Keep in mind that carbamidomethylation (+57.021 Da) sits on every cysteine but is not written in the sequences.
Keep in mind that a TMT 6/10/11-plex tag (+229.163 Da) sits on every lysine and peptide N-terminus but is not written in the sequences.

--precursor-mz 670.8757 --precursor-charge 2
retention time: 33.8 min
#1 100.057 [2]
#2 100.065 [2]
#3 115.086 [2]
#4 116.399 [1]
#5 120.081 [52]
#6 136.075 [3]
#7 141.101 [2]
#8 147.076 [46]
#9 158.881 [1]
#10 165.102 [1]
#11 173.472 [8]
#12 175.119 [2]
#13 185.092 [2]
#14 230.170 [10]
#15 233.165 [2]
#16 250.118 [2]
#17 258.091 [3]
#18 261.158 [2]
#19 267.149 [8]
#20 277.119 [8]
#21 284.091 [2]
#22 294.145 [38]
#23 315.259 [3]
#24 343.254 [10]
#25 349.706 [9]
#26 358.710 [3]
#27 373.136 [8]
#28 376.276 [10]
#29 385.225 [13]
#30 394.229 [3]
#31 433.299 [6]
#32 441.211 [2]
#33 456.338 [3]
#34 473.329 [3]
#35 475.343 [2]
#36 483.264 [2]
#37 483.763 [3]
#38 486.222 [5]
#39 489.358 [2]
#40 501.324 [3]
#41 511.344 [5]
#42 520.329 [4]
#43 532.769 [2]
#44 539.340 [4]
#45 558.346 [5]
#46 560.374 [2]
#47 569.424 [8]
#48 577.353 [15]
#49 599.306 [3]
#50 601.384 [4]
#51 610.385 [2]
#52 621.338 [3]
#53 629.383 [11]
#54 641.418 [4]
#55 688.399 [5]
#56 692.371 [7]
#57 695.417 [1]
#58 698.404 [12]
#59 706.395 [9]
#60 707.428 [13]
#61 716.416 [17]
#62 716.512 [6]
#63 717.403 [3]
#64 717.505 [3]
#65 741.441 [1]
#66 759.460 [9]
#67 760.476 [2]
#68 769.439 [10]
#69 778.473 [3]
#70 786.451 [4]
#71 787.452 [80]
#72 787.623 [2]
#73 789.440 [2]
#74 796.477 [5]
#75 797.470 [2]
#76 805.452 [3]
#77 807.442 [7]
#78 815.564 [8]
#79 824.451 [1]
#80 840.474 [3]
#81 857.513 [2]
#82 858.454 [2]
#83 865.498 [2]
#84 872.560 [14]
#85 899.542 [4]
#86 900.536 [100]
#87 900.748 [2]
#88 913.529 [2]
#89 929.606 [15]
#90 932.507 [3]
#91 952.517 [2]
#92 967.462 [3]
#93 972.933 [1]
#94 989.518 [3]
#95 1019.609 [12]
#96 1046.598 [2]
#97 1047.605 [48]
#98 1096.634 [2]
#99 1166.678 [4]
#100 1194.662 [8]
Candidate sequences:
- LGTGASALFFQ	99%
Error: +2.2 ppm; Share of listed intensity explained: 60%; Measured neutral mass: 1339.737 Da; Termini: one end was not made by the enzyme; Residues whose order the peaks leave open: G2-T3
Marked peaks: 120.081 [imm(F)] | 147.076 [y1] | 230.170 [intact tag] | 233.165 [int(LF-CO)] | 261.158 [int(LF)] | 277.119 [y2-NH3] | 294.145 [y2] | 315.259 [a1] | 343.254 [b1] | 441.211 [y3] | 473.329 [a3] | 501.324 [b3] | 558.346 [b4] | 601.384 [a5] | 629.383 [b5] | 698.404 [b6-H2O] | 716.416 [b6] | 759.460 [a7] | 769.439 [b7-H2O] | 787.452 [b7] | 900.536 [b8] | 1019.609 [a9] | 1047.605 [b9]

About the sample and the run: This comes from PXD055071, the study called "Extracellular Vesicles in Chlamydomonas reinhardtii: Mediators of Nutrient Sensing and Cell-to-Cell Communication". The sample was prepared from Chlamydomonas reinhardtii. The sample: material: extracellular vesicles from culture medium. Cleavage enzyme: trypsin. Fragmentation by HCD; spectra measured on Orbitrap Fusion.